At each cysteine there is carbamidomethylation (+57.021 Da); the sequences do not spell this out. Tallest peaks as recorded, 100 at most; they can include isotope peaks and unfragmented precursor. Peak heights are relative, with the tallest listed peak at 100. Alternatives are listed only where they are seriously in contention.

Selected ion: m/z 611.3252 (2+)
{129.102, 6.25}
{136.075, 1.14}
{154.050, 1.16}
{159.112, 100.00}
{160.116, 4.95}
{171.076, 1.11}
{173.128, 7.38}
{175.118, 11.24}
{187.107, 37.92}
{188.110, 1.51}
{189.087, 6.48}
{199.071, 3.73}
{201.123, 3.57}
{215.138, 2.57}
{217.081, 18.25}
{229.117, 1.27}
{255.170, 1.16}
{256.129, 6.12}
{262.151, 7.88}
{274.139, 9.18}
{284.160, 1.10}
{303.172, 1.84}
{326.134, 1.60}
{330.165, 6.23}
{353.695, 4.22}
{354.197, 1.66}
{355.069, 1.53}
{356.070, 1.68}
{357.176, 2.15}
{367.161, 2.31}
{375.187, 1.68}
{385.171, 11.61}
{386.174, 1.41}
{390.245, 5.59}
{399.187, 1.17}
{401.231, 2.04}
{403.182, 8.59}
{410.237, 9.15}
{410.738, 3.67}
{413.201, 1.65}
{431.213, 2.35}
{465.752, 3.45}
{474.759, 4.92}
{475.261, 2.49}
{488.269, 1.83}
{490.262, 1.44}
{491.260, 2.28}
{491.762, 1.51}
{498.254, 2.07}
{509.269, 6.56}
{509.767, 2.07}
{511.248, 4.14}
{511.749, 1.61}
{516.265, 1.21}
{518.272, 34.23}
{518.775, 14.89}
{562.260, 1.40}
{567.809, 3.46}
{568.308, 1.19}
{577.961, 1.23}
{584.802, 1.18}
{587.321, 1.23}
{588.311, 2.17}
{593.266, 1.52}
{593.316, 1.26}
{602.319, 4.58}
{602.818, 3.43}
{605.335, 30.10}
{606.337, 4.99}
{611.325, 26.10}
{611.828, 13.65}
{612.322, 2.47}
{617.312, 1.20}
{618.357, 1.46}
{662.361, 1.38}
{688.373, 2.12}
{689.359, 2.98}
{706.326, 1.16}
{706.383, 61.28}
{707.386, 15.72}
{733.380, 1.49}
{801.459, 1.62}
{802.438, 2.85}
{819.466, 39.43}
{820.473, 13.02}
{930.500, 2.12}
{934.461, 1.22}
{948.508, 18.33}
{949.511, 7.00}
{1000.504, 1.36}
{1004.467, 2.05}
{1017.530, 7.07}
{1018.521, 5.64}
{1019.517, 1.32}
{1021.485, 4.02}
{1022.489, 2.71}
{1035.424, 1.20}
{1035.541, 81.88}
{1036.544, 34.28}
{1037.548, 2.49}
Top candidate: SVSELTSQKSR - confident
Molecular formula: C49H88N16O20
Bonds covered: 9 of 10
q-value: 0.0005
Order not shown by the fragments: S7-Q8
Ion assignments: {"159.112": "a_2", "1035.541": "y_9", "706.383": "y_6", "819.466": "y_7", "187.107": "b_2", "1036.544": "y_9 isotope", "518.272": "y_9²⁺", "605.335": "y_5", "611.325": "p²⁺", "948.508": "y_8", "217.081": "internal SE", "707.386": "y_6 isotope", "518.775": "y_9²⁺ isotope", "611.828": "p²⁺ isotope", "820.473": "y_7 isotope", "385.171": "b_4-H2O", "175.118": "y_1", "274.139": "b_3", "410.237": "y_7²⁺", "403.182": "b_4", "262.151": "y_2", "1017.530": "y_9-H2O", "949.511": "y_8 isotope", "509.269": "y_9-H2O²⁺", "189.087": "internal TS", "330.165": "internal SEL", "256.129": "b_3-H2O", "1018.521": "y_9-NH3", "390.245": "y_3", "606.337": "y_5 isotope", "160.116": "a_2 isotope", "474.759": "y_8²⁺", "602.319": "p-H2O²⁺", "353.695": "y_6²⁺", "199.071": "internal SE-H2O", "410.738": "y_7²⁺ isotope", "567.809": "y_10²⁺", "465.752": "y_8-H2O²⁺", "602.818": "p-H2O²⁺ isotope", "689.359": "y_6-NH3", "802.438": "y_7-NH3", "215.138": "internal LT", "1037.548": "y_9 2nd isotope", "475.261": "y_8²⁺ isotope", "431.213": "internal SELT", "588.311": "y_5-NH3", "930.500": "y_8-H2O", "688.373": "y_6-H2O", "509.767": "y_9-H2O²⁺ isotope", "498.254": "b_5-H2O", "401.231": "y_7-H2O²⁺", "303.172": "y_5²⁺", "488.269": "a_5", "375.187": "a_4", "354.197": "y_6²⁺ isotope", "801.459": "y_7-H2O", "188.110": "b_2 isotope", "386.174": "b_4-H2O isotope", "1019.517": "y_9-NH3 isotope", "587.321": "y_5-H2O", "516.265": "b_5", "617.312": "b_6", "568.308": "y_10²⁺ isotope", "171.076": "internal TS-H2O"}

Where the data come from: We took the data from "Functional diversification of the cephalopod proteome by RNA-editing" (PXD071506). The study covers Homo sapiens and Doryteuthis pealeii. The peptides come from proteins digested with trypsin. Which instrument and fragmentation? Orbitrap Exploris 480 and HCD.